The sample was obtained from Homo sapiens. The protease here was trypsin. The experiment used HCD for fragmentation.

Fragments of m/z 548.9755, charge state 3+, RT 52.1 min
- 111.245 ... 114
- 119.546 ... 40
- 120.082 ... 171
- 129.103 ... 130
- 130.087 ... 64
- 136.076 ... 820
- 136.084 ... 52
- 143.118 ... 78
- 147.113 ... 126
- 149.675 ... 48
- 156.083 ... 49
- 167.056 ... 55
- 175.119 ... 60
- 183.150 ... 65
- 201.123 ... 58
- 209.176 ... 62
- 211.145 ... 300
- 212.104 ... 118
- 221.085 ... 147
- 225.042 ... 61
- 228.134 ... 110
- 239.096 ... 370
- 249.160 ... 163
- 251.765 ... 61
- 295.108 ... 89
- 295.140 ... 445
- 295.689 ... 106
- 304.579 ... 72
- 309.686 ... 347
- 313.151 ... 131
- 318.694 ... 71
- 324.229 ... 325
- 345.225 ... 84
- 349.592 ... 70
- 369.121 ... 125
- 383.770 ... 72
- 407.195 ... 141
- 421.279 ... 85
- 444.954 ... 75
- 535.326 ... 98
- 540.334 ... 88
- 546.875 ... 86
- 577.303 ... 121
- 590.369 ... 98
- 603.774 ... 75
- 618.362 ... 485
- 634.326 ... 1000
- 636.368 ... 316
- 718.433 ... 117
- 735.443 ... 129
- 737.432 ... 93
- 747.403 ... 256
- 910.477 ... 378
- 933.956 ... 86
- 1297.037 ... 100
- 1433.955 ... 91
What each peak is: y6 634.326 | imm Y 136.076 | b6-H2O 618.362 | PNT-H2O internal 295.140 | y8 910.477 | b3 324.229 | b6 636.368 | b2 211.145 | y7 747.403 | y3 407.195 | PNT internal 313.151 | y1-H2O 129.103 | b7 735.443 | y1 147.113 | y5 577.303 | PN internal 212.104 | IGG internal 228.134 | b5 535.326 | b4 421.279 | a2 183.150 | y1-NH3 130.087 | TV internal 201.123
Leading candidate: PLLPNTVYIGGLMEK
How sure: near certain, 99%
Elemental formula: C76H125N17O21S; Calculated monoisotopic mass: 1643.8957 Da; Precursor mass error: +5.5 ppm; Backbone bonds with an ion: 11 of 14; Protein: UDP-glucuronosyltransferase 3A1 (UGT3A1, Q6NUS8); Residues the ladder does not order: P1-L2, G11-L12, M13-E14